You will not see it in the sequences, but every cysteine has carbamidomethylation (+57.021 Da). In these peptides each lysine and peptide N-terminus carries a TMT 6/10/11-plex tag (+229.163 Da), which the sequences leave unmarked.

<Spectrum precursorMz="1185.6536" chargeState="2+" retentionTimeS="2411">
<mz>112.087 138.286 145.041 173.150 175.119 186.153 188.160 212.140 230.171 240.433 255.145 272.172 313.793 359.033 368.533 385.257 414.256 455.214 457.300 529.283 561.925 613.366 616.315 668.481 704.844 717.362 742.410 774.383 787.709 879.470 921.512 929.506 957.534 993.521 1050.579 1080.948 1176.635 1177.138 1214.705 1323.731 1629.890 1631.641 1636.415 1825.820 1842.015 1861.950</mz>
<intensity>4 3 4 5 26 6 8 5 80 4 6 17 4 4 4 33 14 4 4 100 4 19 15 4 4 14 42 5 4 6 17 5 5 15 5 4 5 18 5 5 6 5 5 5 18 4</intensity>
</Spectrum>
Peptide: PSDSTGPITAKDEVELPR (99%)
Chemical formula: C97[13C]8H174N24[15N]2O35 | Monoisotopic mass: 2369.2844 Da | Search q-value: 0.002 | Protein: Titin (Ttn, A2ASS6) | Taxon: Mus musculus | Observed mass: 2369.293 Da | Order not shown by the fragments: P1-S2, P7-A10, K11-D12, V14-E15
Fragment assignments: 112.087 Imm-R-NH3, 175.119 y1+, 230.171 intact tag, 255.145 y2-NH3+, 272.172 y2+, 385.257 y3+, 414.256 b2+, 529.283 b3+, 613.366 y5+, 616.315 b4+, 717.362 b5+, 742.410 y6+, 774.383 b6+, 879.470 b13++, 921.512 y15++, 993.521 b15++, 1176.635 precursor-H2O++, 1177.138 precursor-NH3++, 1214.705 y8+, 1842.015 y15+

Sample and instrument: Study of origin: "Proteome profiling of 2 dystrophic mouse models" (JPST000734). The sample was sourced from Mus musculus. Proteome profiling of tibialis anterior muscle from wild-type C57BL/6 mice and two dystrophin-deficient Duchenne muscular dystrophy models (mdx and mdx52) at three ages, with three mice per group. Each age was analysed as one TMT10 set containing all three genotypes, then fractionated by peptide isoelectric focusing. Sample details: strain: C57BL/6 background; material: tibialis anterior muscle; health: mixed: healthy and Duchenne muscular dystrophy models; time: 80 weeks of age; multiplexed genotypes: wild type, mdx, mdx52 (3 mice each); fraction: IEF fraction 35. Digestion was done with trypsin. Precursors were fragmented using HCD; instrument: Q Exactive.